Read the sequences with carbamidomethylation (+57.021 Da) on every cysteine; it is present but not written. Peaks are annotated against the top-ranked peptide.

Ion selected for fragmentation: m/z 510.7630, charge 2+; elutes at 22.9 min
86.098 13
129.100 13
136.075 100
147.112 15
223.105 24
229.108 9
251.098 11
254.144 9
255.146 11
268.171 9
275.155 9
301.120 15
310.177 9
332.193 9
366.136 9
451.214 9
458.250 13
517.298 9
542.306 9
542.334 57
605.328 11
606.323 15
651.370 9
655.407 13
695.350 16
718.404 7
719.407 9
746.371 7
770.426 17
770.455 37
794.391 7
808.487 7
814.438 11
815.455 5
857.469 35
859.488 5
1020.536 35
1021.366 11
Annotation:
147.112 → y1
332.193 → y3
542.334 → y5
655.407 → y6
770.455 → y7
857.469 → y8
251.098 → b2
366.136 → b3
746.371 → b7
223.105 → a2
1020.536 → prec
86.098 → L/I immonium
136.075 → Y immonium
Shortlist:
#1 YSDLPLGQK	fairly confident, 90%
Modifications: none
Chemical formula: C46H73N11O15
Theoretical neutral mass: 1019.5288 Da
Precursor error: -16.9 ppm
Cleavages seen: 7 of 8

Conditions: Sample species: Schistosoma haematobium. First in-depth proteomic characterisation of Schistosoma haematobium extracts that interact with the host: adult excretory/secretory products, adult tegument, egg excretory/secretory products and soluble egg antigens. Adult ES, tegument and egg ES were fractionated by OFFGEL electrophoresis into 24 fractions per replicate, while soluble egg antigen samples were digested in solution; numbers of replicates differ between extracts. Adult/egg ES from 72 h serum-free Basch culture, tegument by freeze/thaw/vortex, SEA by urea/SDS lysis; OFFGEL fractionation (24 fractions) or in-solution trypsin digest; C18 nanoLC, TripleTOF 5600 DDA (IDA, top 20). Recorded for this sample: run type: fraction series; strain: Egyptian strain; extract: OFFGEL fraction, trypsin digest; fraction: 9. Digestion enzyme: trypsin. Run on TripleTOF 5600.